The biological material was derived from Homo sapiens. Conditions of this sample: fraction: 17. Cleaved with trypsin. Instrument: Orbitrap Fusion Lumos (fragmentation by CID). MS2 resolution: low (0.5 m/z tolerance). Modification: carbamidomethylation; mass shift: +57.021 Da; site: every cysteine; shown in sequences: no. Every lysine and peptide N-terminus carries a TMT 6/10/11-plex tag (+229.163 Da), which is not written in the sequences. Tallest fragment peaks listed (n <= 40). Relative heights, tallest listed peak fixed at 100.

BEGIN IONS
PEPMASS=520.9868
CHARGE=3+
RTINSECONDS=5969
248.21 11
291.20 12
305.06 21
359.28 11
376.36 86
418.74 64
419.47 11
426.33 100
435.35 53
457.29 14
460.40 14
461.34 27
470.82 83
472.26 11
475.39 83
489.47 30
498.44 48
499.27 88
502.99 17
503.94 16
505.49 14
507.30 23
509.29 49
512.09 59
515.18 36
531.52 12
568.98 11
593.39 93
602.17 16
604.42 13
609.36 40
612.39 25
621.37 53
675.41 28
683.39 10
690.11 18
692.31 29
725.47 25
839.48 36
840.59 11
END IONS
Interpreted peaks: y1 376.36, y2 507.30, y3 621.37, y4 692.31, b4 683.39, b6++ 435.35, b7++ 470.82, b9++ 593.39, y1-NH3 359.28, y3-NH3 604.42, y4-NH3 675.41, b6-H2O++ 426.33, precursor-H2O+++ 515.18
Best hit: LVLQSVANMK
Chance of being right: 90%
Other contenders: none
Molecular formula: C64[13C]8H127N15[15N]2O18S
Calculated mass: 1559.9475 Da
Share of listed intensity explained: 44%
Species: Homo sapiens
Observed mass: 1559.939 Da